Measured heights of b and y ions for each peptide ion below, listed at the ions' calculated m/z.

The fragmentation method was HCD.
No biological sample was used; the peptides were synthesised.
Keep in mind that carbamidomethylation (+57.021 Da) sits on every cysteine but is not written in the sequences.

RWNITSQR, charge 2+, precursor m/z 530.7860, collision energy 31
175.119 [100] y1, 904.464 [100] y7, 570.315 [40] b4, 671.362 [40] b5, 718.384 [40] y6,
886.453 [40] b7, 758.394 [20] b6

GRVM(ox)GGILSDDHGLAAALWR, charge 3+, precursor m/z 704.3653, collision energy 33
857.499 [100] y8, 687.394 [63] y6, 656.309 [41] b13^2, 800.478 [37] y7, 497.783 [28] y9^2,
616.357 [28] y5, 1117.531 [28] b11, 175.119 [18] y1, 627.798 [17] b12^2, 712.851 [17] b14^2,
545.319 [13] y4, 555.296 [12] y10^2, 748.370 [12] b15^2, 1002.504 [11] b10, 783.888 [10] b16^2,
819.407 [9] b17^2, 994.558 [7] y9, 361.198 [6] y2, 474.282 [6] y3, 574.277 [5] b6,
826.431 [5] y16^2, 1311.644 [5] y12, 460.234 [3] b4, 612.810 [3] y11^2, 875.949 [3] b18^2,
887.477 [3] b9, 1109.585 [3] y10, 1224.612 [2] y11, 214.130 [1] b2

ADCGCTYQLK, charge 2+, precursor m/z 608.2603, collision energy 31
869.419 [100] y7, 652.366 [38] y5, 147.113 [33] y1, 1029.449 [33] y8, 812.397 [32] y6,
515.228 [27] y8^2, 551.319 [27] y4, 260.197 [25] y2, 187.071 [22] b2, 347.102 [16] b3,
388.255 [14] y3, 1144.476 [3] y9, 404.123 [2] b4

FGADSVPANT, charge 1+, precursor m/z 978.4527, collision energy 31
402.198 [100] y4, 234.108 [22] y2, 391.161 [19] b4, 276.134 [5] b3, 478.193 [5] b5,
577.262 [5] b6, 305.146 [4] y3, 205.097 [3] b2, 501.267 [3] y5

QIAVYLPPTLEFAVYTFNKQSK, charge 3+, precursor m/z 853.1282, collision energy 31
935.491 [100] y16^2, 313.187 [13] b3, 242.150 [11] b2, 992.033 [9] y17^2, 1015.521 [9] y8,
1114.589 [6] y9, 1869.974 [6] y16, 852.457 [5] y7, 886.965 [5] y15^2, 147.113 [4] y1,
412.255 [4] b4, 751.410 [4] y6, 1185.626 [4] y10, 362.203 [3] y3, 604.341 [3] y5,
1073.565 [3] y18^2, 1332.695 [3] y11, 1461.737 [3] y12, 1772.922 [3] y15, 234.145 [2] y2,
490.298 [2] y4, 508.264 [2] y8^2, 575.319 [2] b5, 1158.617 [2] y20^2, 557.798 [1] y9^2,
1675.869 [1] y14

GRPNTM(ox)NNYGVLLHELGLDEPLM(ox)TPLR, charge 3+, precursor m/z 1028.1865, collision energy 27
856.912 [100] b15^2, 913.454 [85] b16^2, 792.391 [59] b14^2, 1257.651 [56] y11, 1120.542 [50] b20^2,
818.922 [44] y14^2, 1056.021 [44] b19^2, 998.507 [42] b18^2, 972.518 [39] y8, 843.476 [38] y7,
941.965 [33] b17^2, 1370.735 [27] y12, 1446.716 [24] b13, 1087.545 [23] y9, 1499.777 [21] y13,
1636.836 [21] y14, 1333.632 [20] b12, 610.777 [18] b11^2, 667.320 [18] b12^2, 1220.548 [15] b11,
175.119 [14] y1, 561.243 [11] b10^2, 723.862 [11] b13^2, 1200.629 [11] y10, 1299.128 [11] b23^2,
875.464 [9] y15^2, 486.303 [8] y4, 1349.652 [8] b24^2